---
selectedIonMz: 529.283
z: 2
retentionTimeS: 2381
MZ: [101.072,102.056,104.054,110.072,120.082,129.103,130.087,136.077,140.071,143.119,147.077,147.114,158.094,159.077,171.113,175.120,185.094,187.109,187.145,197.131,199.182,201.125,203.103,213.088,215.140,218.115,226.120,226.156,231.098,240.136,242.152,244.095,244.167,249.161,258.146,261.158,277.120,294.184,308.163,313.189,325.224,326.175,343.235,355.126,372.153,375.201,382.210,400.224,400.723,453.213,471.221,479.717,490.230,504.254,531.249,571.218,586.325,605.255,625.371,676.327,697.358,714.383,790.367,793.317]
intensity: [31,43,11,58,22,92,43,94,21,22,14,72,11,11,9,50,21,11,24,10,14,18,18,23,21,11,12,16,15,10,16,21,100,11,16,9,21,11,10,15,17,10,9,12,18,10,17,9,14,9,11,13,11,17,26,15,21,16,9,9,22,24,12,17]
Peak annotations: 147.11 -> y1 +K, 244.17 -> y2 +P, 343.24 -> y3 +V, 586.33 -> y5 +DQ, 714.38 -> y6 +Q, 231.10 -> b2 +ET, 129.10 -> y1-18, 130.09 -> y1-17, 226.16 -> y2-18, 325.22 -> y3-18, 697.36 -> y6-17, 213.09 -> b2-18, 326.18 -> b3-18, 102.06 -> a1, 203.10 -> a2, 372.15 -> int QDQ, 471.22 -> int QDQV, 101.07 -> Imm-Q
Top hit: ETIQDQVPK
Est. probability: 99%
PTMs: none | Calculated monoisotopic mass: 1056.5451 Da | Bonds covered: 6 of 8 | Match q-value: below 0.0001 | From protein: dynamin GTPase (DNM1, A0A1D8PKC9) | Protein's organism: Candida albicans | Order not fixed by the main ion series: E1-T2, D5-Q6

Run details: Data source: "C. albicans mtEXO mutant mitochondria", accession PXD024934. Organism: Candida albicans. Sample conditions: material: isolated mitochondria; extract: FASP trypsin digest. The sample was digested using trypsin. Acquired on LTQ Orbitrap Elite with HCD.